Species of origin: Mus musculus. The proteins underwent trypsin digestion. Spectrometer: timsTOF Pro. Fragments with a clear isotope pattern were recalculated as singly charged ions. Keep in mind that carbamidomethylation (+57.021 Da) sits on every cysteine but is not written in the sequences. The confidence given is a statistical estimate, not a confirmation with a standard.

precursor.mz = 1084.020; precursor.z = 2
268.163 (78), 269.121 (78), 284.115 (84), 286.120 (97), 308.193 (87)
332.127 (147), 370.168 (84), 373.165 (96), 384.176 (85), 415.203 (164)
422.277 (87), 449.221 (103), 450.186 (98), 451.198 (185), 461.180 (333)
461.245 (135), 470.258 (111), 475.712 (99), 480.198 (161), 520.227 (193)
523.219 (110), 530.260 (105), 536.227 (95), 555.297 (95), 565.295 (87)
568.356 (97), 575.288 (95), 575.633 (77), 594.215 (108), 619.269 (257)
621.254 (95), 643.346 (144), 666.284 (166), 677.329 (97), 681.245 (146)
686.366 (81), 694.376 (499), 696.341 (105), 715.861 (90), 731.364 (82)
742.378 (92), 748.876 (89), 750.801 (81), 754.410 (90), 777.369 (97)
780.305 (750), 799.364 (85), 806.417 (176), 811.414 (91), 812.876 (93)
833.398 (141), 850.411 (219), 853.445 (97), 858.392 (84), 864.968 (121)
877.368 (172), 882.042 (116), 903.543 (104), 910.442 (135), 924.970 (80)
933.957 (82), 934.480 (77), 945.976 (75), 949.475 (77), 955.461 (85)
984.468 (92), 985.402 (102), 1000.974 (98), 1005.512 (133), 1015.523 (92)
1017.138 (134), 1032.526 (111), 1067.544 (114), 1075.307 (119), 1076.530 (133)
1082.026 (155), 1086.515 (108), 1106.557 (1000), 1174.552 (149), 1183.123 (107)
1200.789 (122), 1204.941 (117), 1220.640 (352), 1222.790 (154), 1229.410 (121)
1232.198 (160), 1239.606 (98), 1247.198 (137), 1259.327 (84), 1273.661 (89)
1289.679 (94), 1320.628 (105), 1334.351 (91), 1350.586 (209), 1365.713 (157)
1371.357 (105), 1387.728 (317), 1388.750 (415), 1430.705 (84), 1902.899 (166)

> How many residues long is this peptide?
Residues: 19.

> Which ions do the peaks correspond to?
b3 332.127, b4-H2O 461.180, y5 530.260, y6 643.346, y13²⁺ 694.376, b6 780.305, y7 806.417, b7 877.368, y8 934.480, y9 1005.512, y10 1106.557, y12-NH3 1273.661, y13 1387.728

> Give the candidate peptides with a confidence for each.
EMAFWDPAITAQYLNSGPR, 99%

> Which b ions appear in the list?
b3, b6 and b7.

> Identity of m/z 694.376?
m/z 694.376 is due to y13²⁺, that is, the last 13 residues (PAITAQYLNSGPR), charge 2+.